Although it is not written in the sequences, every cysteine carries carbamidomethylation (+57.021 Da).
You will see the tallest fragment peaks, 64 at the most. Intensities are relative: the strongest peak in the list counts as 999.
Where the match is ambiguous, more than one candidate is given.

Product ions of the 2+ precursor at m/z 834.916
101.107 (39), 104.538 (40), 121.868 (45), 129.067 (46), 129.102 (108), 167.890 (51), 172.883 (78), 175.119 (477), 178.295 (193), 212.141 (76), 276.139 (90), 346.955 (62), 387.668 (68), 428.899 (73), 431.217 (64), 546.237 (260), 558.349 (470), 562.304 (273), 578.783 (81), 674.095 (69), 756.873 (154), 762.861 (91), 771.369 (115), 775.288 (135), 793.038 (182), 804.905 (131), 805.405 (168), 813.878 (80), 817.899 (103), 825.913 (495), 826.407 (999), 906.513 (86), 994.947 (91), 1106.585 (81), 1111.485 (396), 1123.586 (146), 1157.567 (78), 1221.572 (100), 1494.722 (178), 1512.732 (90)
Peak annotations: 826.407 = precursor-NH3++, 825.913 = precursor-H2O++, 175.119 = y1, 558.349 = y4, 1111.485 = b10, 562.304 = y9++, 546.237 = b5, 1494.722 = b13, 1123.586 = y9, 1106.585 = y9-NH3, 101.107 = a1
Peptide call: KGNMDEAHIDQVRR
Conf.: 0.60
Neutral mass: 1667.817 Da

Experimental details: Source organism: Homo sapiens. Recorded for this sample: strain: HepG2; material: cell lysate; extract: biotinylated RNA probe streptavidin pull-down; fraction: gel band 05. Enzyme used for proteolysis: trypsin. Note that the instrument was Orbitrap Fusion Lumos.